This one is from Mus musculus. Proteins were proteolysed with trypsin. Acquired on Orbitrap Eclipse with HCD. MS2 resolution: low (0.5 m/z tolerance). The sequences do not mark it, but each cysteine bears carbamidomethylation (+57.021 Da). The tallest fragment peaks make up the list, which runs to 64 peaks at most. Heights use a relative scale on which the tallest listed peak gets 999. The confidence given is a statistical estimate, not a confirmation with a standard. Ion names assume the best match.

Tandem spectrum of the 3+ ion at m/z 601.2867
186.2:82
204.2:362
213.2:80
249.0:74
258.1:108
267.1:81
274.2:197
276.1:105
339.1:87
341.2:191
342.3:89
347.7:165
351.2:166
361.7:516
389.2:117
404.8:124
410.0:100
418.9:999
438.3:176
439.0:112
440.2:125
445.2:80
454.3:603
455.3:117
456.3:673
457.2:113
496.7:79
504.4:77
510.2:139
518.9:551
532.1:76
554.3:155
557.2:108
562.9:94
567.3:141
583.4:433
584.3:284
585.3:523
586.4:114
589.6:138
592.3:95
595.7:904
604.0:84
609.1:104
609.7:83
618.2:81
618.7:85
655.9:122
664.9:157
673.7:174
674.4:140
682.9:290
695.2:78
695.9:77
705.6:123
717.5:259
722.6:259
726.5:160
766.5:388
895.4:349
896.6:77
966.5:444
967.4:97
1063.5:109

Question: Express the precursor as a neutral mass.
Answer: With 1.00728 as the proton mass, (m/z − 1.00728) × 3 = 1800.838 Da.

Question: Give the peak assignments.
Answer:
y2+	204.2
y3+	351.2
y4+	438.3
y5+	567.3
y6+	695.2
y7+	766.5
y8+	895.4
y9+	966.5
b3+	341.2
b4+	456.3
b5+	585.3
b6++	361.7
b7++	418.9
b8++	454.3
b9++	518.9
b10++	554.3
b11++	618.7
b12++	682.9
b13++	726.5
y2-H2O+	186.2
y10-NH3+	1063.5
y12-H2O++	664.9
b13-H2O++	717.5
p-H2O+++	595.7
b4+ 13C	457.2
b5+ 13C	586.4
y9+ 13C	967.4

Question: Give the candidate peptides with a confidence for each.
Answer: RAIDEHNAEAQESFGK
Confidence in the match: almost certain, 99%

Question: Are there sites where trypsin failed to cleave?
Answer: The chain stayed uncut after R1, which makes 1.

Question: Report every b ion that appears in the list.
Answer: b3, b4, b5, b6, b7, b8, b9, b10, b11, b12 and b13.